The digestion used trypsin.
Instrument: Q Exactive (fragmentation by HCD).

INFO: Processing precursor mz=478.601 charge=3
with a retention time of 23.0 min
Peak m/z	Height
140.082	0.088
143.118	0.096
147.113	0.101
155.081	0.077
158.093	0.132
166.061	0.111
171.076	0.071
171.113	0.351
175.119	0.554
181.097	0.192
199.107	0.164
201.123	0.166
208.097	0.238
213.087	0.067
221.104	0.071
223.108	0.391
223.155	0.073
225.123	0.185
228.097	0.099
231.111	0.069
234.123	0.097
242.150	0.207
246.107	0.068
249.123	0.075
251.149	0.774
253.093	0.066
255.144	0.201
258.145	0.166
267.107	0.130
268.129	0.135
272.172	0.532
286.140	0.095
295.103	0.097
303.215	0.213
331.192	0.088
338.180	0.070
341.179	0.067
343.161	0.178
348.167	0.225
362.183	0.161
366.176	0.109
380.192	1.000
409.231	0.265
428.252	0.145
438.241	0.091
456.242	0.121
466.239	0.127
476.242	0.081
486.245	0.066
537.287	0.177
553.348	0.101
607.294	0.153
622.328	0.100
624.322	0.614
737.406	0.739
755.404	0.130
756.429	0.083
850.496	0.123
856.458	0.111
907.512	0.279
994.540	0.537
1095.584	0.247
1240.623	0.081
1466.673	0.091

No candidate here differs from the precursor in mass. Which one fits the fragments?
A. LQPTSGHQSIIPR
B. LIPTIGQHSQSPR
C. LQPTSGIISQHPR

Selected: C, LQPTSGIISQHPR. Looking at matched b and y ions, we get 7 for A, 2 for B and 11 for C.

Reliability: confident, 99%
Ions assigned: y1+ at 175.119, y2+ at 272.172, y3+ at 409.231, y4+ at 537.287, y5+ at 624.322, y6+ at 737.406, y7+ at 850.496, y8+ at 907.512, y9+ at 994.540, y10+ at 1095.584, b2+ at 242.150, y1-NH3+ at 158.093, y2-NH3+ at 255.144, y5-NH3+ at 607.294, b2-NH3+ at 225.123, TSG-H2O internal at 228.097, TSG internal at 246.107, SGI internal at 258.145, PTS-H2O internal at 268.129, PTS internal at 286.140, PTSG internal at 343.161, ISQH internal at 466.239